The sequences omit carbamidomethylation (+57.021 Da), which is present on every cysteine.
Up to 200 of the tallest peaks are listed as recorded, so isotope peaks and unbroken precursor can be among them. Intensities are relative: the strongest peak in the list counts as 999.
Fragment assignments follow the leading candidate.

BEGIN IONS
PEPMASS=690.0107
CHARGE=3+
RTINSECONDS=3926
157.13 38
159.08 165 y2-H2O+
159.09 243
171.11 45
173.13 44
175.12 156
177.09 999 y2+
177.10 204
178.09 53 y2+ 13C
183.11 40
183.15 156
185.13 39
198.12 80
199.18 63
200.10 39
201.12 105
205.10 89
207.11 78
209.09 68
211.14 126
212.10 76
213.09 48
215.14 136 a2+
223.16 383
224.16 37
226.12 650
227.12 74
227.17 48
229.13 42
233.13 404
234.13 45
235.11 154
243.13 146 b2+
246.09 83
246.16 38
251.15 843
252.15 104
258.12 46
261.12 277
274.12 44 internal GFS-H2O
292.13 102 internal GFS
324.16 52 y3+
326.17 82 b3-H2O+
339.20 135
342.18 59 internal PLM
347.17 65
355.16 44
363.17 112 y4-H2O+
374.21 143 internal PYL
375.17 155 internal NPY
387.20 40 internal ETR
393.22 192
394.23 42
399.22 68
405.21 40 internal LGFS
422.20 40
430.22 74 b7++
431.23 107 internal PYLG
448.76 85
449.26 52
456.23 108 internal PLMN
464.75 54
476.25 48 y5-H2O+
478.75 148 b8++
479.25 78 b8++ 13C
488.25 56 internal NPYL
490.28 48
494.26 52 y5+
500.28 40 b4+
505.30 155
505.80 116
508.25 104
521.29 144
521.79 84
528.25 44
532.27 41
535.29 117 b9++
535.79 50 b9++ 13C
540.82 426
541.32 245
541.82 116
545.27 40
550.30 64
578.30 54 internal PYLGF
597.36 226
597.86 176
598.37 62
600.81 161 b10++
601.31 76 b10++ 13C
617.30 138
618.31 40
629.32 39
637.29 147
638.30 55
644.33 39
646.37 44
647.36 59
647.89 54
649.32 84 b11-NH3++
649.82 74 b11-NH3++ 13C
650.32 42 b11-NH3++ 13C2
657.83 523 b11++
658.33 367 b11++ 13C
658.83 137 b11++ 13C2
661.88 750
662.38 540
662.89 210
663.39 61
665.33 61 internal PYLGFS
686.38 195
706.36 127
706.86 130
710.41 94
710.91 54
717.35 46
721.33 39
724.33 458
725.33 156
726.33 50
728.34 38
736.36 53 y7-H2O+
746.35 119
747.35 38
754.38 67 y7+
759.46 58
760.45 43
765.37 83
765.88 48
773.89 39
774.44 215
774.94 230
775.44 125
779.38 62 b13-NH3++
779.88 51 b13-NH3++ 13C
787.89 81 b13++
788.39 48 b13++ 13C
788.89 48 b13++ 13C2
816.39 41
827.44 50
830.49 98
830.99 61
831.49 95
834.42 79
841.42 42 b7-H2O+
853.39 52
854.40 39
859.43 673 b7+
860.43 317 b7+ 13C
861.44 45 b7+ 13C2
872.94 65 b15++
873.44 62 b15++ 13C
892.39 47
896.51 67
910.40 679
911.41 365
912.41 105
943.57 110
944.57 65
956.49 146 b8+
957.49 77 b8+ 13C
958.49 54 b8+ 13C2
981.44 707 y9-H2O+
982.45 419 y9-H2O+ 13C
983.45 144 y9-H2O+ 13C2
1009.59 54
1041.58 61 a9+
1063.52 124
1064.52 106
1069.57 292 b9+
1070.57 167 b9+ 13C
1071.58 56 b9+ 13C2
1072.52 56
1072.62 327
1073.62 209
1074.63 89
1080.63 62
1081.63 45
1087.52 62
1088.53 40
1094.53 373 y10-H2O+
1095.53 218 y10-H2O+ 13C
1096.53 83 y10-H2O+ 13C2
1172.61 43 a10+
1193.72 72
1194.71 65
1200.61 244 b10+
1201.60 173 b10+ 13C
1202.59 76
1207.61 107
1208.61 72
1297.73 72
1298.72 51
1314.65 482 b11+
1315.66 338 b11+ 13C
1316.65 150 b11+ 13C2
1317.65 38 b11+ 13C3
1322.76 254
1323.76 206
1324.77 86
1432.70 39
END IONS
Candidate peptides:
* IETRFPDPLMNPYLGFSA (99%)
Elemental formula: C96H142N22O27S | Theoretical neutral mass: 2067.0135 Da | Cleavages seen: 10 of 17 | Protein: Glutamine synthetase (glnA1, Q0K990) | Location: 359-376 | Organism: Cupriavidus necator | Cleavage: one end was not made by the enzyme

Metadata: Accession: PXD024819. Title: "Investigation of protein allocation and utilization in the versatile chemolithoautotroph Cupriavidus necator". organism=Cupriavidus necator H16. Bead-beating lysis in urea/TEAB, DTT reduction, chloroacetamide alkylation, Lys-C and trypsin digestion, SPE cleanup; nanoLC C18 (50 cm) 90 min gradient on Q Exactive HF, data-dependent top-8 acquisition, label-free. Recorded for this sample: strain: H16 (DSM 428); genome: GCA_000009285.2; material: whole cells; setting: chemostat steady state; medium: minimal medium, ammonium limitation (fructose carbon source); dilution rate: 0.25 per hour. Proteins were proteolysed with trypsin. Note that the data were acquired on Q Exactive HF with HCD fragmentation.